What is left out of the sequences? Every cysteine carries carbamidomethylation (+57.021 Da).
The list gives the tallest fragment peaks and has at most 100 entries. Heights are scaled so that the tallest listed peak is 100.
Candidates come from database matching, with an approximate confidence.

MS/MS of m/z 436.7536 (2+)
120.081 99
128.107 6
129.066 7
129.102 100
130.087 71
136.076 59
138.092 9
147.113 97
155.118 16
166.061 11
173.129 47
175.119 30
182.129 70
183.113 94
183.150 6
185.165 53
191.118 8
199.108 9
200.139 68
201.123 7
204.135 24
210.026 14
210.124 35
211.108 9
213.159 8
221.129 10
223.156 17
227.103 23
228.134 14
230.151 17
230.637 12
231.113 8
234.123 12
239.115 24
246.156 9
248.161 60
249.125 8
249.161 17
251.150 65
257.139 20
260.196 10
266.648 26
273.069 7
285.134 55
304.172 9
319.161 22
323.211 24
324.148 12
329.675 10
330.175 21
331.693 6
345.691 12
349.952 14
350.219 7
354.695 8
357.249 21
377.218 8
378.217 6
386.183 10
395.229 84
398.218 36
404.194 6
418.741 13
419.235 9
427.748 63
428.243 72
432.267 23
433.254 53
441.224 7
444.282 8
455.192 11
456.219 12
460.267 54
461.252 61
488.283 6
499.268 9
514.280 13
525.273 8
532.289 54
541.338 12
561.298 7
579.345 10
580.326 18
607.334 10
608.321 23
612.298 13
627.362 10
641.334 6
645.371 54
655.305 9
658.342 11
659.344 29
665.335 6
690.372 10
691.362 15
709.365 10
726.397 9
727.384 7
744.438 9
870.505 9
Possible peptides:
1. QVLHFTK 99%
Modifications: none; Share of listed intensity explained: 61%; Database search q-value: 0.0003; Precursor neutral mass: 871.493 Da; Termini: one end was not made by the enzyme
Fragment assignments:
147.113	y1
248.161	y2
395.229	y3
532.289	y4
266.648	y4^2
645.371	y5
744.438	y6
228.134	b2
726.397	b6
129.102	y1-18
130.087	y1-17
230.151	y2-18
377.218	y3-18
514.280	y4-18
627.362	y5-18
210.124	b2-18
211.108	b2-17
323.211	b3-18
460.267	b4-18
461.252	b4-17
230.637	b4-18^2
607.334	b5-18
608.321	b5-17
304.172	b5-18^2
709.365	b6-17
354.695	b6-18^2
200.139	a2
427.748	p-18^2
428.243	p-17^2
185.165	internal VL-28
213.159	internal VL
221.129	internal FT-28
223.156	internal LH-28
231.113	internal FT-18
249.125	internal FT
251.150	internal LH
257.139	internal HF-28
285.134	internal HF
350.219	internal VLH
386.183	internal HFT
398.218	internal LHF
499.268	internal LHFT
120.081	F immonium

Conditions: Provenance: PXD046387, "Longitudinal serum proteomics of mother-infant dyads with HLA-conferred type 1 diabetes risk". The sample material stems from Homo sapiens. Protein cleavage by trypsin. Fragment spectra were generated by HCD and measured on Q Exactive HF.